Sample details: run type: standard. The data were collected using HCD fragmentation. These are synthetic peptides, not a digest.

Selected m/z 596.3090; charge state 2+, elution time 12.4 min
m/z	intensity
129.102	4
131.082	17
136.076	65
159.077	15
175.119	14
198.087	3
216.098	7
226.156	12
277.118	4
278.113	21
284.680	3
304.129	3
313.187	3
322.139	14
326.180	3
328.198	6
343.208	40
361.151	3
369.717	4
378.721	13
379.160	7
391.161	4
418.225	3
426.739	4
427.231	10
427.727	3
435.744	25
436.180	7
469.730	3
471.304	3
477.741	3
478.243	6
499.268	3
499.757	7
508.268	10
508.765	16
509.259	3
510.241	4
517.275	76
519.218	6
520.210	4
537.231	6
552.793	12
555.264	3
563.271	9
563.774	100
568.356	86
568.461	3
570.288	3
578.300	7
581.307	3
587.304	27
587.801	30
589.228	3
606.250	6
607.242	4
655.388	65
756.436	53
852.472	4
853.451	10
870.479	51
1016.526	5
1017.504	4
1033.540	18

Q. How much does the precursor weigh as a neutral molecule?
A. That works out to 1190.603 Da: (m/z − 1.00728) × 2.

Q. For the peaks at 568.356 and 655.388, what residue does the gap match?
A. They sit 87.032 apart, and that matches serine (S) (residue mass 87.032).

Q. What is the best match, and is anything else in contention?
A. SAYNTSPKPAR, 0.99

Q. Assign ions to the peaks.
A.
y1	175.119
y3	343.208
y4	471.304
y5	568.356
y5²⁺	284.680
y6	655.388
y6²⁺	328.198
y7	756.436
y7²⁺	378.721
y8	870.479
y8²⁺	435.744
y9	1033.540
y9²⁺	517.275
y10²⁺	552.793
b2	159.077
b3	322.139
b4	436.180
b5	537.231
b10	1017.504
b10²⁺	509.259
y3-NH3	326.180
y7-H2O²⁺	369.717
y8-H2O	852.472
y8-NH3	853.451
y8-H2O²⁺	426.739
y8-NH3²⁺	427.231
y9-H2O²⁺	508.268
y9-NH3²⁺	508.765
b3-H2O	304.129
b5-H2O	519.218
b6-H2O	606.250
b6-NH3	607.242
a2	131.082
p-H2O²⁺	587.304
p-NH3²⁺	587.801
internal NT-H2O	198.087
internal NT	216.098
internal PK	226.156
internal YN	278.113
internal SPK	313.187
internal YNT-H2O	361.151
internal YNT	379.160
Imm-Y	136.076

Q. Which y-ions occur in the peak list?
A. y1, y3, y4, y5, y6, y7, y8, y9 and y10.